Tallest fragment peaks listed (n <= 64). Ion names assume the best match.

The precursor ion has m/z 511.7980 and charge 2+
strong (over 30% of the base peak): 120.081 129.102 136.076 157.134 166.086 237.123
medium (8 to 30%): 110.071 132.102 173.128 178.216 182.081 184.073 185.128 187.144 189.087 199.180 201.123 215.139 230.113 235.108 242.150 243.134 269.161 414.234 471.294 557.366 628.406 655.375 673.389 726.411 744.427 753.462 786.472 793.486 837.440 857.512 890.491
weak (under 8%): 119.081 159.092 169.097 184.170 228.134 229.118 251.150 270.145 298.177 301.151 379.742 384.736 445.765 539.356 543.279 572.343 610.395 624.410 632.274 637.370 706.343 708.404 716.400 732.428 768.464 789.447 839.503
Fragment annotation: 166.086 [y1] | 237.123 [y2] | 793.486 [y7] | 230.113 [b2] | 471.294 [b4] | 572.343 [b5] | 673.389 [b6] | 786.472 [b7] | 857.512 [b8] | 655.375 [b6-H2O] | 768.464 [b7-H2O] | 384.736 [b7-H2O++] | 839.503 [b8-H2O] | 120.081 [imm. F]
Likeliest peptide: TQKITTLAF (99%)
Molecular formula: C47H79N11O14
Calculated monoisotopic mass: 1021.5808 Da
Error: +0.6 ppm
Bond coverage: 6 of 8
Species: Homo sapiens
Neutral mass: 1021.581 Da

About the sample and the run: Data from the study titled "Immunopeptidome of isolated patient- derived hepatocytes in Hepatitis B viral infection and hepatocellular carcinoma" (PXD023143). Sample from Homo sapiens. Recorded for this sample: extract: HLA-I bound peptides (immunoprecipitation). Keep in mind that nobody digested this sample with a protease before measuring it. Spectra were recorded on Orbitrap Fusion Lumos using HCD fragmentation.